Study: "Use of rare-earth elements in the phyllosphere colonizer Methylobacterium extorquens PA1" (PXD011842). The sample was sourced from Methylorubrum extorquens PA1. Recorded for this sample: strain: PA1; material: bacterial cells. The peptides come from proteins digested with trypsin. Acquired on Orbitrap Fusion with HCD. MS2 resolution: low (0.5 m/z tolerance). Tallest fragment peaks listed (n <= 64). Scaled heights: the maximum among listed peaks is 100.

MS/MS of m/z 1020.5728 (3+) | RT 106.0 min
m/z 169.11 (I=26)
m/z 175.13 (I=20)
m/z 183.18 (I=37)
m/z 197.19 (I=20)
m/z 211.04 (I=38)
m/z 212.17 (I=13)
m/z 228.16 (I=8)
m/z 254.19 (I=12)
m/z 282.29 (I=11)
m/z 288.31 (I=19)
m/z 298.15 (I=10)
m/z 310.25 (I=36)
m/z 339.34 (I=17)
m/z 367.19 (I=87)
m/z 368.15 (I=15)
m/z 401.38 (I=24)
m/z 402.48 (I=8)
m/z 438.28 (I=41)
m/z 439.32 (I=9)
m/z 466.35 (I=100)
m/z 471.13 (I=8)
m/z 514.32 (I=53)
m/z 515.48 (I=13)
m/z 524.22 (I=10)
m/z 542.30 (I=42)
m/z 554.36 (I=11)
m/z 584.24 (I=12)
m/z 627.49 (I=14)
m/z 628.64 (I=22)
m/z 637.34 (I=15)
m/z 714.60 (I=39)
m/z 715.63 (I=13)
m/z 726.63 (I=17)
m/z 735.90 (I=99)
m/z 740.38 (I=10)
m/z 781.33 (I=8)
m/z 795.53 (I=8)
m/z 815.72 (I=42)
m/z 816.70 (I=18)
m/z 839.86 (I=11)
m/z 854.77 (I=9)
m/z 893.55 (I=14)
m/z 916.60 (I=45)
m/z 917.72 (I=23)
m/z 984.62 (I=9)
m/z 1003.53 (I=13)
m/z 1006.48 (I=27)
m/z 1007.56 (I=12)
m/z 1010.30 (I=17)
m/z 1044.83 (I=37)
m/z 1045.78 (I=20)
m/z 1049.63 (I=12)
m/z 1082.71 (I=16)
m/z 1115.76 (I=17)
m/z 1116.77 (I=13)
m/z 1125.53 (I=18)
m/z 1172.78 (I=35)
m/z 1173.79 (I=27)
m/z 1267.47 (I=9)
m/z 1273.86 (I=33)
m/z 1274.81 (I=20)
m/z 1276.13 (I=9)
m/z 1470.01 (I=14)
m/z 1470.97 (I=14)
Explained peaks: b5 = 466.35; y14++ = 735.90; b4 = 367.19; y4 = 514.32; y8 = 916.60; y7 = 815.72; y6 = 714.60; y9 = 1044.83; y11 = 1172.78; y12 = 1273.86; y19++ = 1006.48; y3 = 401.38; y8 isotope = 917.72; y12 isotope = 1274.81; y9 isotope = 1045.78; y1 = 175.13; y2 = 288.31; y7 isotope = 816.70; y14-H2O++ = 726.63; a4 = 339.34; y10 = 1115.76; b4 isotope = 368.15; y5 = 627.49; y14 isotope = 1470.97; y14 = 1470.01; y6 isotope = 715.63; y4 isotope = 515.48; y10 isotope = 1116.77; b10 = 1049.63; b3 = 254.19; y3 isotope = 402.48
Putative IDs:
  GVPLVPSDK(carb)LPIDTDPVTGAQTTSILLLR (85%)
Modified residues: carbamylation on K9 | Chemical formula: C136H231N35O44 | Calculated monoisotopic mass: 3058.6914 Da | Error: +1.7 ppm | Matched intensity: 62%